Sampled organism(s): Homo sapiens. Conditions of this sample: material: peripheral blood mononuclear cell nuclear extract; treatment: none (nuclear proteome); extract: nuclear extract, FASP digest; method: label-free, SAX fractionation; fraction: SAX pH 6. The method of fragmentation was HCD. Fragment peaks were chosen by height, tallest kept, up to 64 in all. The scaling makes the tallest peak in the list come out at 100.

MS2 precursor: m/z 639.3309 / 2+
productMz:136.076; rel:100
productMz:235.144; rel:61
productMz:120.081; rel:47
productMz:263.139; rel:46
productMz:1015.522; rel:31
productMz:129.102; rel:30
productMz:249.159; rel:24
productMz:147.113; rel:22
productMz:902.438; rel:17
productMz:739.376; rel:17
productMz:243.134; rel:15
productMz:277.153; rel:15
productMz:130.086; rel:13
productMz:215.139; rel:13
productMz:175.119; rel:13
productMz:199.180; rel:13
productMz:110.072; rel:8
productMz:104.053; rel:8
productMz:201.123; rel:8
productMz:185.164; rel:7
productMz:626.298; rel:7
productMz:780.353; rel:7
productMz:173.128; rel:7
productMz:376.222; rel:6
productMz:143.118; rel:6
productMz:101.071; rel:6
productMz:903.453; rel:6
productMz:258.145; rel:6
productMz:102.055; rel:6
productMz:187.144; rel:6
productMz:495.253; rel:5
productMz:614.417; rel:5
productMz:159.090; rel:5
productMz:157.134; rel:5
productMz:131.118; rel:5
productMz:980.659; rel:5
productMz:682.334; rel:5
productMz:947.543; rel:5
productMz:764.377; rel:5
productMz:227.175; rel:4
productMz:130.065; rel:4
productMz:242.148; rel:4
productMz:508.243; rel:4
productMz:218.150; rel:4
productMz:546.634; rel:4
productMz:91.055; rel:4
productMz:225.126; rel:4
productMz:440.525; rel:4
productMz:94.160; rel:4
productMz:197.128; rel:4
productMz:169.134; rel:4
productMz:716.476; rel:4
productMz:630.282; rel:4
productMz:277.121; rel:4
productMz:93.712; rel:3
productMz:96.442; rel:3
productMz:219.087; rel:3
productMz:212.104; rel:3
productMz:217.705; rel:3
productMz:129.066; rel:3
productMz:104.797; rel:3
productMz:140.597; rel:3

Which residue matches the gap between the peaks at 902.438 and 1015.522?
The residue matching the gap of 113.084 is leucine or isoleucine (L/I), residue mass 113.084.

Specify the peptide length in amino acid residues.
Peptide length = 10 residues.

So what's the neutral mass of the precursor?
1276.647 Da, where the mass equals 2 times (m/z − 1.00728).

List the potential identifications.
{"VYLYLMNYAK": "probable"}

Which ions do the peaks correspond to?
imm(Y) 136.076, a2 235.144, b2 263.139, y8 1015.522, y1-H2O 129.102, int YL-CO 249.159, y1 147.113, y7 902.438, y6 739.376, int YL 277.153, y1-NH3 130.086, imm(M) 104.053, y2-NH3 201.123, y5 626.298, b3 376.222, y4 495.253, y2 218.150